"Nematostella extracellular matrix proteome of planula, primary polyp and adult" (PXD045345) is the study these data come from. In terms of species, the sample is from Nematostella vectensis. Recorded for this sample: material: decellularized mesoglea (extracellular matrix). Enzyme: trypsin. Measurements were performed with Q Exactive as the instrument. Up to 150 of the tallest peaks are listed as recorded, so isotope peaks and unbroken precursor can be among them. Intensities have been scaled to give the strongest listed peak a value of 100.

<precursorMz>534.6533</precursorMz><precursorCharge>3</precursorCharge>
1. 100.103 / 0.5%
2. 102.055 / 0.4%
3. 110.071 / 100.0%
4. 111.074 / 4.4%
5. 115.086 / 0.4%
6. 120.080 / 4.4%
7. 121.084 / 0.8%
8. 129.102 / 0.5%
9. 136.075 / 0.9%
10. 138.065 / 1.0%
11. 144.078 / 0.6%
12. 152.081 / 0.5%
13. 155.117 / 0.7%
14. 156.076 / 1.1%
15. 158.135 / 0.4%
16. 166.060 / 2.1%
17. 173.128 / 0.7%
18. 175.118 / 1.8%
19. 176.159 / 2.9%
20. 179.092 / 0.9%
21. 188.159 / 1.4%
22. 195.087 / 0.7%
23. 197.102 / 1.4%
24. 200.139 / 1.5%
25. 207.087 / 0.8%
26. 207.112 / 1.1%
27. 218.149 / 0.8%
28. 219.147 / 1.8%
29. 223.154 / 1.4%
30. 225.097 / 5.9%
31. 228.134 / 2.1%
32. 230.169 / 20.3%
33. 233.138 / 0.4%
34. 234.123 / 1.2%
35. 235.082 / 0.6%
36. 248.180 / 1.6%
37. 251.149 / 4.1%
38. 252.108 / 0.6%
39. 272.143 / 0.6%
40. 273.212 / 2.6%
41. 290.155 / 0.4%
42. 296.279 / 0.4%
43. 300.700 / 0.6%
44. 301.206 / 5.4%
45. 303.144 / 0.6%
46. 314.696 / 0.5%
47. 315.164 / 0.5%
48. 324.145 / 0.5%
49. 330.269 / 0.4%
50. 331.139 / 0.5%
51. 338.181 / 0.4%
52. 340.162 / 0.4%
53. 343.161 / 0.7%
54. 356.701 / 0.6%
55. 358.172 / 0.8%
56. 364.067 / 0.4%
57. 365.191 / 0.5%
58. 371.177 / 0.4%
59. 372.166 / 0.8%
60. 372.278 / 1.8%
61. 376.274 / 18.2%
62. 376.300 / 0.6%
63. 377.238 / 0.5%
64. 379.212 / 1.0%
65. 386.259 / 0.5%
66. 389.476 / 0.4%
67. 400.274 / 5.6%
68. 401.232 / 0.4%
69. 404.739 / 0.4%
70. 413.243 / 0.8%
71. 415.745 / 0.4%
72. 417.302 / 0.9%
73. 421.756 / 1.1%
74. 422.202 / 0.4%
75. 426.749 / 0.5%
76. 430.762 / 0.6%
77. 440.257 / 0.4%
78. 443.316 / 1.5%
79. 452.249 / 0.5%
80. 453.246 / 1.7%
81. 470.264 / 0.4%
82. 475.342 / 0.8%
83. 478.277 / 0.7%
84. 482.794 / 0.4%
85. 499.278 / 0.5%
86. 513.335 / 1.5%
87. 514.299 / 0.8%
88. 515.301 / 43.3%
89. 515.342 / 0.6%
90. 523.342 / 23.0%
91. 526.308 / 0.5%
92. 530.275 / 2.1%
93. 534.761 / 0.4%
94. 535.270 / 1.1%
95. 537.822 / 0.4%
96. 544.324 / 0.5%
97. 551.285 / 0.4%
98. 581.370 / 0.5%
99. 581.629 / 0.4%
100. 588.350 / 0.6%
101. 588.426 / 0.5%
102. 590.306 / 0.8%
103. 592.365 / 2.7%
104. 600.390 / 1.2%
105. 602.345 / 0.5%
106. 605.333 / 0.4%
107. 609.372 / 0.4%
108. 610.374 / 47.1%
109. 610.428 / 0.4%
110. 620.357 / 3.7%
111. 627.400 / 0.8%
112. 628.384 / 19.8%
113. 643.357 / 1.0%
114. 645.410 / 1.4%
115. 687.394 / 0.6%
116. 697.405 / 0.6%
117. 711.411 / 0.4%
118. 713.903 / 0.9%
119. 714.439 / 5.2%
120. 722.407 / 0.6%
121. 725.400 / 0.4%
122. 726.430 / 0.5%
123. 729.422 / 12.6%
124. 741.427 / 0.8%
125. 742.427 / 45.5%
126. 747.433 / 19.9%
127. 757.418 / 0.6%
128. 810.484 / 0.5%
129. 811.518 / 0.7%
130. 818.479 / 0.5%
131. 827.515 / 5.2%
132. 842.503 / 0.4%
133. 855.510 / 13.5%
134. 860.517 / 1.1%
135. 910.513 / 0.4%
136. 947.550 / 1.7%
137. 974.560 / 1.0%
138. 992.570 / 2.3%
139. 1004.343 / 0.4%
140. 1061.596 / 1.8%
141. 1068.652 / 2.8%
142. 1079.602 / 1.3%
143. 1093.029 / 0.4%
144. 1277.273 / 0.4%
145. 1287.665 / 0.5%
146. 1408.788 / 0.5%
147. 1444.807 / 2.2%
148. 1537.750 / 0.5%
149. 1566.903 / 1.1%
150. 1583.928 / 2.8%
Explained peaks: y1 = 376.274, y2 = 523.342, y3 = 610.374, y4 = 747.433, y5 = 860.517, y5^2 = 430.762, y6 = 974.560, y7^2 = 544.324, b1 = 301.206, b2 = 400.274, b3 = 515.301, b4 = 628.384, b5 = 742.427, b6 = 855.510, b7 = 992.570, b8 = 1079.602, y3-H2O = 592.365, y4-H2O = 729.422, y5-H2O = 842.503, y5-H2O^2 = 421.756, b5-NH3 = 725.400, b8-H2O = 1061.596, a1 = 273.212, a2 = 372.278, a4 = 600.390, a6 = 827.515, HS-CO internal = 197.102, IN-CO internal = 200.139, HS-H2O internal = 207.087, LH-CO internal = 223.154, HS internal = 225.097, IN internal = 228.134, LH internal = 251.149, LHS internal = 338.181, DIN internal = 343.161, NLH internal = 365.191, HSF internal = 372.166, INLH internal = 478.277, immonium H = 110.071, immonium F = 120.080, tag ion = 230.169, immonium H isotope = 111.074, immonium F isotope = 121.084
Plausible peptides:
1. [+229.1629]-AVDINLHSFK[+229.1629] (99%)
Chemical formula: C68[13C]8H122N16[15N]2O19
Monoisotopic mass: 1600.9343 Da
Precursor mass error: +2.4 ppm
Intensity explained: 83%
Bonds covered: 9 of 9
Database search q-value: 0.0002
From protein: Phosphodiesterase (NEMVEDRAFT_v1g183341, A7RY89)
Residues: 416-425
Protein's organism: Nematostella vectensis
Neutral mass: 1600.938 Da
Order not shown by the fragments: none